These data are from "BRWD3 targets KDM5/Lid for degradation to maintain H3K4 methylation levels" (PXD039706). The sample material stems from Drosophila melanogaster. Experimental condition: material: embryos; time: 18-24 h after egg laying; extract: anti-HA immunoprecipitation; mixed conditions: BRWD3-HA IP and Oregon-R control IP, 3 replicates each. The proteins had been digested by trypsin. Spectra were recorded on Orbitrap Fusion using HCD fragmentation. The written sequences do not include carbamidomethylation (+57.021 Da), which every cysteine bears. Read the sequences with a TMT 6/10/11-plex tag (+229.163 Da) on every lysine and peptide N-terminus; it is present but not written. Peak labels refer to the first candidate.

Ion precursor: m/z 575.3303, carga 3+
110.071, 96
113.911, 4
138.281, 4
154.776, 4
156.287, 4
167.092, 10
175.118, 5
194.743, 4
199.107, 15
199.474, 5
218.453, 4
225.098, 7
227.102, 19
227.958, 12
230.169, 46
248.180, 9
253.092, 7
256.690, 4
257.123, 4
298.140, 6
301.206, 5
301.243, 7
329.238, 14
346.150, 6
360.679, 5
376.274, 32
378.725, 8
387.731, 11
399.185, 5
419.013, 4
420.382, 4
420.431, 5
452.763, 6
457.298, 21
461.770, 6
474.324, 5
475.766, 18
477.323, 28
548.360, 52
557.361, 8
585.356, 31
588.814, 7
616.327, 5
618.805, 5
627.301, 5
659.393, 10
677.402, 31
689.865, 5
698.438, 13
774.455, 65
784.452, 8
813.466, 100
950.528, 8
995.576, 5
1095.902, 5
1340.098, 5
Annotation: {"y1 +K": 376.27, "y2 +T": 477.32, "y3 +A": 548.36, "y4 +E": 677.40, "y5 +P": 774.46, "y5++": 387.73, "b1 +V": 329.24, "b2 +Q": 457.30, "b3 +Q": 585.36, "b4 +L": 698.44, "b5 +D": 813.47, "b6 +H": 950.53, "b6++": 475.77, "b8++ +PE": 588.81, "y4-H2O": 659.39, "y5-H2O++": 378.73, "y10-NH3++": 689.87, "a1": 301.24, "a3": 557.36, "int. PE-CO": 199.11, "int. DH-CO": 225.10, "int. PE": 227.10, "int. DH": 253.09, "int. QQ": 257.12, "int. PEA": 298.14, "int. PEAT": 399.19, "imm(H)": 110.07, "tag ion": 230.17}
ID: VQQLDHPEATK [0.99]
Chemical formula: C70[13C]8H128N18[15N]2O23
Calculated mass: 1722.9670 Da
Matched intensity: 82%
Backbone bonds with an ion: 10 of 10
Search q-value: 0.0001
Organism: Drosophila melanogaster
Neutral mass: 1722.969 Da
Order not shown by the fragments: none